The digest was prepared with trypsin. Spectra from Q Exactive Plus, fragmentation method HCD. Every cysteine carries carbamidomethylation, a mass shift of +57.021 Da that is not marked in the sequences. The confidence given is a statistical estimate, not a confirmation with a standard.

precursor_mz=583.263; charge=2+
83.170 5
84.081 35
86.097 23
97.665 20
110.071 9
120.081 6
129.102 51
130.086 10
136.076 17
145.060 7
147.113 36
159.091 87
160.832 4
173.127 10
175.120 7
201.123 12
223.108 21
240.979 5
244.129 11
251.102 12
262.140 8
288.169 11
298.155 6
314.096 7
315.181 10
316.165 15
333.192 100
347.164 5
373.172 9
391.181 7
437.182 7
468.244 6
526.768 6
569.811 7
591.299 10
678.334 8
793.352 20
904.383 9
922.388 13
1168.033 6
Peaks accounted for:
  147.11 y1
  262.14 y2
  391.18 y3
  591.30 y5
  678.33 y6
  793.35 y7
  922.39 y8
  145.06 b2
  244.13 b3
  373.17 b4
  904.38 b9
  129.10 y1-H2O
  130.09 y1-NH3
  84.08 immonium K-NH3
  86.10 immonium L/I
Hits:
  SGVEN[Deamidated]SSLEDK (firm)
Calculated mass: 1164.5146 Da
Explained intensity: 39%
Order taken from the database: S1-G2, S7-L8